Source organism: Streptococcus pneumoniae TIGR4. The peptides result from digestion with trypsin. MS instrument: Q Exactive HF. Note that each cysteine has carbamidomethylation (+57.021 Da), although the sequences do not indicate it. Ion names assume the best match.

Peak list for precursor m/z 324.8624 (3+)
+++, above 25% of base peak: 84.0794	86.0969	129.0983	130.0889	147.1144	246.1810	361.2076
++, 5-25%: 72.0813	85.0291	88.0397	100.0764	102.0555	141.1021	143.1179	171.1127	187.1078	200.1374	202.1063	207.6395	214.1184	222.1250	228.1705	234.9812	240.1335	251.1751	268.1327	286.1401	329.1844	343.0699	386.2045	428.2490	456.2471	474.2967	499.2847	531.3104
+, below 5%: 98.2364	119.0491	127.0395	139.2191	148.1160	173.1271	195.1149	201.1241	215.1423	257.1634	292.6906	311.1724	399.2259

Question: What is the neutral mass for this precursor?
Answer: Evaluating 3 × (m/z − 1.00728) gives 971.565 Da.

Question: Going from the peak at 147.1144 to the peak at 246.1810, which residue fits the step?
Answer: They sit 99.0666 apart, and that matches valine (V) (residue mass 99.0684).

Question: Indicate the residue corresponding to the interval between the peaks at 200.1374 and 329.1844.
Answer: Difference 129.0470, in line with glutamate (E) (residue mass 129.0426).

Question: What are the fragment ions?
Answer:
imm(V) 72.08
imm(K-NH3) 84.08
imm(L/I) 86.10
imm(D) 88.04
imm(E) 102.06
y1-NH3 130.09
internal-LG-CO 143.12
y1 147.11
y1 isotope 148.12
internal-LG 171.11
b2 200.14
y2-H2O 228.17
y2 246.18
internal-GLD 286.14
b3-H2O 311.17
b3 329.18
y3 361.21
internal-LGLD 399.23
internal-KELG 428.25
y4 474.30
b5 499.28
y5 531.31

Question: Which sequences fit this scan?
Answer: AKELGLDVK
ID confidence: very high
Other contenders: none

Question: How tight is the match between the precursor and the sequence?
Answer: The calculated m/z is 324.8623, so the error is +0.2 ppm.

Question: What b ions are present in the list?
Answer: b2, b3 and b5.

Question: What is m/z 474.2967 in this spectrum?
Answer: That's y4 at m/z 474.2967, in other words the last 4 residues (LDVK), charge 1+.